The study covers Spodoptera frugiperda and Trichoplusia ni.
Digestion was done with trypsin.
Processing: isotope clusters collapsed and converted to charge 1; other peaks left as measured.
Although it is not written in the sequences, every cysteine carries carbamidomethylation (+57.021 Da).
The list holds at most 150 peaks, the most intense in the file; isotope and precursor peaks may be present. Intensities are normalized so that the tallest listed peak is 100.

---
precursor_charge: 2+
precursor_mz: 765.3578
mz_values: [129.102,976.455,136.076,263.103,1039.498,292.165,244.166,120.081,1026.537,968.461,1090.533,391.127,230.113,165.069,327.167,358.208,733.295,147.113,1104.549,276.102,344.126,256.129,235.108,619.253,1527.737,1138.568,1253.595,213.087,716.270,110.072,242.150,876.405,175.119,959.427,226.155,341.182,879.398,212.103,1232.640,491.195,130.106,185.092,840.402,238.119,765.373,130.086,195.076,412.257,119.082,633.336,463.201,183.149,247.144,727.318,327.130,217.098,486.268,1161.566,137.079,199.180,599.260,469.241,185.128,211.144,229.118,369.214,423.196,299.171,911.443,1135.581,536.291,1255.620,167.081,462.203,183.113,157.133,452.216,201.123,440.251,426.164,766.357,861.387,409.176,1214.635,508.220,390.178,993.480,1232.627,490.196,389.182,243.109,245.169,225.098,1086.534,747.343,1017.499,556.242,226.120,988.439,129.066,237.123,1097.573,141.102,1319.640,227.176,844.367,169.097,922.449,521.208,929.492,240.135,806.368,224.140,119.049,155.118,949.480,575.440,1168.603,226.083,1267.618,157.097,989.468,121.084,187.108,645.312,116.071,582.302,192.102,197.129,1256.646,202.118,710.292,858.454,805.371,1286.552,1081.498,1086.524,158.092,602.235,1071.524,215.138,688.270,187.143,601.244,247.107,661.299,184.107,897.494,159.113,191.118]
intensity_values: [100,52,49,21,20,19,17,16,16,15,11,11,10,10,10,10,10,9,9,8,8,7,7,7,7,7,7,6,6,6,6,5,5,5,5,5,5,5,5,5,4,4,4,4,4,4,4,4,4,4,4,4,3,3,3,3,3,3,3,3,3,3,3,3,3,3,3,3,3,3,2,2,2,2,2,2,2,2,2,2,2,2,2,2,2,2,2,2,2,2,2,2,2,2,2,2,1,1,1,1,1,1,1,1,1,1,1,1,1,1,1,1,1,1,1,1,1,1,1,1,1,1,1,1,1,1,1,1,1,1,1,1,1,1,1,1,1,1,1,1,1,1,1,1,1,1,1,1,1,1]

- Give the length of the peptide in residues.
  12 amino acid residues.

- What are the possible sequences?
  1. FDYKPDMFQNPK, probability 99%

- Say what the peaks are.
  129.10 y1-H2O, 976.46 y8, 136.08 imm. Y, 263.10 b2, 244.17 y2, 120.08 imm. F, 358.21 y3, 733.30 int(PDMFQN), 147.11 y1, 1104.55 y9, 344.13 int(PDM), 235.11 a2, 619.25 int(PDMFQ), 959.43 y8-NH3, 226.16 y2-H2O, 341.18 y3-NH3, 879.40 y7, 491.20 int(PDMF), 130.11 y1-H2O isotope, 130.09 y1-NH3, 633.34 y5, 486.27 y4, 137.08 imm. Y isotope, 469.24 y4-NH3, 426.16 b3, 861.39 y7-H2O, 390.18 int(FQN), 245.17 y2 isotope, 1086.53 y9-H2O, 747.34 y6-NH3, 1267.62 y10, 121.08 imm. F isotope, 1286.55 b10